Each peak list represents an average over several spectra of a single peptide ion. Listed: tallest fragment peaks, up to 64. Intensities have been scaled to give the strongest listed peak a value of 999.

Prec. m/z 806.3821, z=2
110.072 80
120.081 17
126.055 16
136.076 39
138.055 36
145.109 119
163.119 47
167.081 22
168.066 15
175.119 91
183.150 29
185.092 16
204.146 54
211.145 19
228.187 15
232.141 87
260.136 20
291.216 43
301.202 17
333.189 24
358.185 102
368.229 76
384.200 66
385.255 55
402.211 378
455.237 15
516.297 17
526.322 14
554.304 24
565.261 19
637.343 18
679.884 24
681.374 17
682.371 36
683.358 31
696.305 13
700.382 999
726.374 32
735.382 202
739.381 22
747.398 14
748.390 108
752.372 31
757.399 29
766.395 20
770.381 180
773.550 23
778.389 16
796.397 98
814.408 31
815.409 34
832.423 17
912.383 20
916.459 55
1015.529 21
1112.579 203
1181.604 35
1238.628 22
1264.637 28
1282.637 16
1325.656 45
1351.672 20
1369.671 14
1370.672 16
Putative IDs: {"(itraq4)-STS(ph)PVTDPSMPIR": "99%"}
Chemical formula: C62[13C]3H111N17[15N]O25PS
Share of listed intensity explained: 62%
Residues the ladder does not order: P8-S9, P11-I12
Fragment matches:
145.11,cleaved tag
167.08,int PS-H2O
175.12,y1
183.15,int PI-CO
185.09,int PS
204.15,a1
211.15,int PI
232.14,b1
333.19,b2
368.23,y3-NH3
385.26,y3
402.21,b3-H3PO4
516.30,y4
682.37,y6-H2O
683.36,y6-NH3
696.31,b5
700.38,y6
757.40,prec-H3PO4(2+)
814.41,b7-H3PO4
815.41,y7
912.38,b7
916.46,y8
1015.53,y9
1112.58,y10
1181.60,y11-H3PO4
1282.64,y12-H3PO4

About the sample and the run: Sample from Mus musculus. Fragmentation = HCD.